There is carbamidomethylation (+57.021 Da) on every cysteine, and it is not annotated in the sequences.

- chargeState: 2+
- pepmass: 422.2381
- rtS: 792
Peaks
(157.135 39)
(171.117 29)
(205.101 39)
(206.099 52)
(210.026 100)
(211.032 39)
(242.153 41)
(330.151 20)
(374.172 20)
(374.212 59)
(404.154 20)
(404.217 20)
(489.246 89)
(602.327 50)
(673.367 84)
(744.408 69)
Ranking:
- VAALDAAGR: confident, 99%
Mods: none | Formula: C35H62N12O12 | Theoretical neutral mass: 842.4610 Da | Precursor error: +0.7 ppm | Intensity explained: 55% | Bond coverage: 5 of 8 | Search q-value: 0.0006 | Order not shown by the fragments: A6-R9
Explained peaks: 171.12 [b2]; 242.15 [b3]; 374.21 [y4]; 489.25 [y5]; 602.33 [y6]; 673.37 [y7]; 744.41 [y8]

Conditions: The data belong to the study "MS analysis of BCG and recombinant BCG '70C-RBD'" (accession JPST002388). Sample details: organism: Mycobacterium bovis BCG; medium: Sauton medium; extract: SDS-PAGE gel band, in-gel trypsin digest. The digestion used trypsin. MS/MS acquired on TripleTOF 5600.